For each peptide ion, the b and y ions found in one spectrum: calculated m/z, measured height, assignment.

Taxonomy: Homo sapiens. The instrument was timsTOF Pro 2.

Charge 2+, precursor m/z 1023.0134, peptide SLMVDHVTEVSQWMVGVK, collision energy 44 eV
303.203 76 y3
402.271 16 y4
546.259 38 b5
683.318 100 b6
719.391 94 y6
782.387 43 b7
883.434 17 b8

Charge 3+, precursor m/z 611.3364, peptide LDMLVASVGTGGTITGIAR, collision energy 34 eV
229.118 39 b2
359.240 46 y3
360.159 100 b3
416.262 83 y4
473.243 59 b4
473.769 27 y10++
502.280 19 y11++
517.309 94 y5
551.814 83 y12++
572.311 51 b5
630.393 40 y6
643.348 21 b6
730.380 59 b7
731.441 24 y7
788.462 28 y8
845.484 33 y9
946.532 20 y10
987.518 15 b10
1003.553 21 y11
1189.654 9 y13

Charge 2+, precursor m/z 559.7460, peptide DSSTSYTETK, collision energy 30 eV
248.160 42 y2
377.203 78 y3
478.251 46 y4
641.314 39 y5
728.346 100 y6
829.394 19 y7
916.426 24 y8

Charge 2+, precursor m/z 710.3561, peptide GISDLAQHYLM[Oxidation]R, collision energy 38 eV
258.145 49 b3
322.154 74 y2
373.172 100 b4
435.238 52 y3
486.256 61 b5
557.293 42 b6
598.302 36 y4
685.352 23 b7
735.361 85 y5
822.410 13 b8
863.419 26 y6
934.456 57 y7
1047.540 10 y8
1098.558 24 b10

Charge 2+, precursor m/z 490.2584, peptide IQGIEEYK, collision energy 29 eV
299.171 23 b3
310.176 58 y2
439.219 10 y3
541.298 31 b5
568.261 38 y4
681.345 20 y5
738.367 100 y6
866.425 82 y7

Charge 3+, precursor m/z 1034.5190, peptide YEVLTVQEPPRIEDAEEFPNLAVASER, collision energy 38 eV
293.113 100 b2
392.182 100 b3
478.762 100 y9++
505.266 59 b4
552.296 41 y10++
606.313 56 b5
616.817 46 y11++
632.336 41 y6
681.338 48 y12++
705.382 92 b6
716.857 67 y13++
833.440 34 b7
859.463 16 y8
956.516 18 y9
962.483 49 b8
999.986 16 b17++
1070.537 82 y19++
1073.521 74 b18++
1199.088 34 y21++
1232.627 16 y11
1248.622 46 y22++

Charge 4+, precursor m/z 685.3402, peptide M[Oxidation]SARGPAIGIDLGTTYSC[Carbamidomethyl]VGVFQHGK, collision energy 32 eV
400.708 74 b8++
516.258 38 y9++
519.234 52 b5
543.274 25 b11++
599.816 26 b12++
628.327 33 b13++
770.864 90 y14++
800.408 63 b8
827.406 100 y15++
857.430 35 b9
970.514 44 b10
1012.482 58 b20++
1085.541 19 b11

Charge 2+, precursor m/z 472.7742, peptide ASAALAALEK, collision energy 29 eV
230.114 44 b3
276.155 48 y2
301.151 9 b4
389.239 47 y3
414.235 31 b5
460.277 35 y4
485.272 8 b6
531.314 100 y5
556.309 9 b7
644.398 45 y6
669.393 19 b8
715.435 8 y7
786.472 39 y8
873.504 19 y9

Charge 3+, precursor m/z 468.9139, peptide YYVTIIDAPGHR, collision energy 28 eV
233.630 13 y4++
269.148 4 y5++
312.178 5 y2
326.662 3 y6++
327.134 30 b2
369.199 32 y3
383.204 7 y7++
426.202 9 b3
439.746 6 y8++
466.252 97 y4
490.270 4 y9++
527.250 10 b4
537.289 80 y5
539.804 4 y10++
640.334 5 b5
652.316 100 y6
753.418 1 b6
765.400 65 y7
868.445 1 b7
878.484 20 y8
979.532 10 y9
1078.600 1 y10

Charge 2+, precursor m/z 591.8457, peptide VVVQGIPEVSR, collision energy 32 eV
199.144 5 b2
262.151 3 y2
298.213 8 b3
361.219 1 y3
426.271 2 b4
483.293 9 b5
490.262 5 y4
587.315 100 y5
596.377 3 b6
700.399 8 y6
757.420 27 y7
885.479 29 y8
984.547 14 y9